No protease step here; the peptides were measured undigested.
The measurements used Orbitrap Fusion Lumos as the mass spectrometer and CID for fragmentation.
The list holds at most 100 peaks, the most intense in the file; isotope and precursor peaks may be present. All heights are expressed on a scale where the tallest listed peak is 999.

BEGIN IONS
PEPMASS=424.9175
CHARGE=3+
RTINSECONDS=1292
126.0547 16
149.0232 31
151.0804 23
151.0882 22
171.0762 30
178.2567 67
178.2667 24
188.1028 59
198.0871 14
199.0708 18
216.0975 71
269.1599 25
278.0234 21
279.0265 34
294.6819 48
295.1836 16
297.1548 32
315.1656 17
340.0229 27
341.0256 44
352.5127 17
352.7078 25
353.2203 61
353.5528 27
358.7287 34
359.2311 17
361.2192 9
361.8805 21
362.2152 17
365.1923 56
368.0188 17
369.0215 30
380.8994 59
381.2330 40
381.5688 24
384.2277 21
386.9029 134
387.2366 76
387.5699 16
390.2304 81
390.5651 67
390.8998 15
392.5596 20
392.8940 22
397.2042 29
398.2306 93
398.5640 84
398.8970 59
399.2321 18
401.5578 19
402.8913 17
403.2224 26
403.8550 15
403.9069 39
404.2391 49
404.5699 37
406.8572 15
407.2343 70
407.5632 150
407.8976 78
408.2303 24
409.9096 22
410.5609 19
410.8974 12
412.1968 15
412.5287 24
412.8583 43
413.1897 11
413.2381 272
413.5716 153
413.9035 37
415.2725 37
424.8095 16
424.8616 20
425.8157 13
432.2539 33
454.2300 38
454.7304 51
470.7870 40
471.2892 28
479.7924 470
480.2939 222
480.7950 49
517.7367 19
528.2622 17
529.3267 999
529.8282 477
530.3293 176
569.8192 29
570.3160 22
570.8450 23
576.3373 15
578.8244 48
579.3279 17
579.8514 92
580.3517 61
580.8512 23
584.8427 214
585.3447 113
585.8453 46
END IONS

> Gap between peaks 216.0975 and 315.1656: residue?
Peak-to-peak difference 99.0681; matches valine (V), residue mass 99.0684.

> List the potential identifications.
NTVELKRAVSR [almost certain, 99%]

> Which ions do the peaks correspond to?
* 361.2192 = y3
* 432.2539 = y4
* 294.6819 = y5^2
* 358.7287 = y6^2
* 415.2725 = y7^2
* 479.7924 = y8^2
* 529.3267 = y9^2
* 353.2203 = y9^3
* 579.8514 = y10^2
* 386.9029 = y10^3
* 216.0975 = b2
* 315.1656 = b3
* 470.7870 = y8-18^2
* 570.8450 = y10-18^2
* 198.0871 = b2-18
* 199.0708 = b2-17
* 297.1548 = b3-18
* 188.1028 = a2
* 295.1836 = y5^2 13C
* 353.5528 = y9^3 13C
* 359.2311 = y6^2 13C
* 387.2366 = y10^3 13C
* 387.5699 = y10^3 13C2
* 471.2892 = y8-18^2 13C
* 480.2939 = y8^2 13C
* 480.7950 = y8^2 13C2
* 529.8282 = y9^2 13C
* 530.3293 = y9^2 13C2
* 580.3517 = y10^2 13C
* 580.8512 = y10^2 13C2